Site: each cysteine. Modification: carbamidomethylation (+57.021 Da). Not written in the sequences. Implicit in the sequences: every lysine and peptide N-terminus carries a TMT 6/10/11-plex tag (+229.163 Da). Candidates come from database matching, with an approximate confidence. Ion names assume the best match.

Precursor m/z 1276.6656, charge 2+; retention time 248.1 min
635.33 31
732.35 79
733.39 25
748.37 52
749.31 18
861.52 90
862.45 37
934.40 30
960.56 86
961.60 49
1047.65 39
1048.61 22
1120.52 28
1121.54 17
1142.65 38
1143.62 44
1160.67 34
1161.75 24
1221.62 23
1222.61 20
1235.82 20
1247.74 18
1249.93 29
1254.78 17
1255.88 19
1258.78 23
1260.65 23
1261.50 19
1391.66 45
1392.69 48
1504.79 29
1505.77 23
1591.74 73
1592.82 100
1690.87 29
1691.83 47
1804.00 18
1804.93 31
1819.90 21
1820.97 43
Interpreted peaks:
732.35 y8
934.40 y10
1120.52 y11
1221.62 y12
1391.66 y14
1504.79 y15
1591.74 y16
1690.87 y17
1804.00 y18
635.33 b4
748.37 b5
861.52 b6
960.56 b7
1047.65 b8
1160.67 b9
1819.90 b15
1260.65 y13-H2O
1142.65 b9-H2O
1143.62 b9-NH3
1255.88 b10-H2O
733.39 y8 M+1
749.31 b5 M+1
862.45 b6 M+1
961.60 b7 M+1
1048.61 b8 M+1
1121.54 y11 M+1
1161.75 b9 M+1
1222.61 y12 M+1
1392.69 y14 M+1
1505.77 y15 M+1
Sequence: FSGNLLVSLLGTWSDTSSGGPAR with an M+1 precursor (confidence 0.85)
Molecular formula: C110[13C]4H180N29[15N]O36
Explained intensity: 76%
Bond coverage: 10 of 22
Neutral mass: 2551.317 Da (M+1 peak)
Order taken from the database: F1-N4, L10-G11, S14-D15, T16-R23

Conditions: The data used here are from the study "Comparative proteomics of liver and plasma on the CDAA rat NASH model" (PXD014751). Sampled organism(s): Rattus norvegicus. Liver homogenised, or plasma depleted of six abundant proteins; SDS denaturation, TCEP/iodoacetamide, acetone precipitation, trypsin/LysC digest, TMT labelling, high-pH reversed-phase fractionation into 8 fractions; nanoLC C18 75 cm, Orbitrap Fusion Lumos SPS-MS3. Experimental condition: strain: Han Wistar (RjHan:WI); time: 12 weeks on diet; diet: CDAA and CSAA animals mixed in one TMT plex. The proteins underwent trypsin digestion. Fragmentation was carried out by CID, with Orbitrap Fusion Lumos as the instrument. Fragment tolerance: 0.5 m/z.